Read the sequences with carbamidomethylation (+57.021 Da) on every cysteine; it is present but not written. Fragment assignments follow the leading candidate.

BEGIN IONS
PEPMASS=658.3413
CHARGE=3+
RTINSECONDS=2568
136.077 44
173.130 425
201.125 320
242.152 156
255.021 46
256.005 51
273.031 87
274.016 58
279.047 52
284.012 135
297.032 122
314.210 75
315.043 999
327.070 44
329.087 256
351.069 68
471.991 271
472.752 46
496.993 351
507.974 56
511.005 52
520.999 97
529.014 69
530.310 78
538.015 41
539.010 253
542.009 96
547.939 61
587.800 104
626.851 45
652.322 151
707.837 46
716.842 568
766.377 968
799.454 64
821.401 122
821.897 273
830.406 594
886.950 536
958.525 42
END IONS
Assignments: y6 (530.310), y9 2+ +REE (472.752), y11 2+ +TE (587.800), y12 2+ +E (652.322), y13 2+ +E (716.842), y14 2+ +V (766.377), y15 2+ +Q (830.406), y16 2+ +L (886.950), b2 +SL (201.125), b3 +L (314.210), y13-H2O 2+ (707.837), y15-H2O 2+ (821.401), y15-NH3 2+ (821.897), a2 (173.130), internal LQ (242.152)
Peptide call: SLLQVEETEREEGLGAGR (90%)
Precursor mass error: +8.1 ppm; Share of listed intensity explained: 56%; Protein: Protein phosphatase Slingshot homolog 1 (SSH1, Q8WYL5); Protein positions: 583-600; Species: Homo sapiens; Observed mass: 1972.002 Da; Order not shown by the fragments: S1-L2, T8-E9, R10-E12, G13-R18

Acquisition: The sample material stems from Homo sapiens. Dissociation method: HCD.